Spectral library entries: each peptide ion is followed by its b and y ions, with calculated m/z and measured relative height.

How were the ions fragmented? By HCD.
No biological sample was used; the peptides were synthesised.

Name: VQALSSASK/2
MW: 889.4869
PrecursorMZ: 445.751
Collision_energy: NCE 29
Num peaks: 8
147.113 58 y1
228.134 48 b2
234.145 50 y2
392.214 9 y4
479.246 30 y5
592.330 27 y6
663.367 100 y7
791.426 12 y8

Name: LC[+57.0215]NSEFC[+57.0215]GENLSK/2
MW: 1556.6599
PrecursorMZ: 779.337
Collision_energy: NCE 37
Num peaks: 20
147.113 23 y1
234.145 76 y2
274.122 100 b2
347.229 30 y3
388.165 12 b3
404.187 2 y7++
461.272 57 y4
475.197 6 b4
477.721 1 y8++
590.314 14 y5
604.240 2 b5
647.336 60 y6
751.308 1 b6
807.367 50 y7
954.435 47 y8
968.360 1 b8
1083.478 14 y9
1170.510 20 y10
1284.552 16 y11
1444.583 1 y12

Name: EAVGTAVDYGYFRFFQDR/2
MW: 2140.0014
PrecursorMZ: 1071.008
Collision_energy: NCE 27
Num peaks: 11
175.119 31 y1
529.262 2 b6
565.273 2 y4
699.833 100 y10++
712.341 3 y5
743.357 8 b8
842.399 2 y13++
921.434 4 y15++
1006.487 15 y17++
1398.659 8 y10
1966.897 9 b17

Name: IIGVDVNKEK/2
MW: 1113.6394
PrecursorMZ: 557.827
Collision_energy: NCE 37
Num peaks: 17
147.113 6 y1
227.175 24 b2
276.155 7 y2
284.197 19 b3
309.184 1 y5++
366.698 3 y6++
404.250 17 y3
416.232 4 y7++
444.743 10 y8++
498.292 1 b5
501.285 14 y9++
518.293 24 y4
617.362 23 y5
732.389 35 y6
831.457 9 y7
888.479 100 y8
1001.563 13 y9

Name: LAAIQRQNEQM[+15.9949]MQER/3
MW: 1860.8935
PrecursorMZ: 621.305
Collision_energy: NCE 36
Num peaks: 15
175.119 45 y1
185.128 100 b2
256.166 35 b3
304.162 4 y2
432.220 10 y3
563.261 26 y4
683.304 4 y10++
710.296 13 y5
715.848 23 b12++
747.333 33 y11++
803.875 24 y12++
838.355 9 y6
839.393 54 y13++
874.912 30 y14++
1024.553 5 b9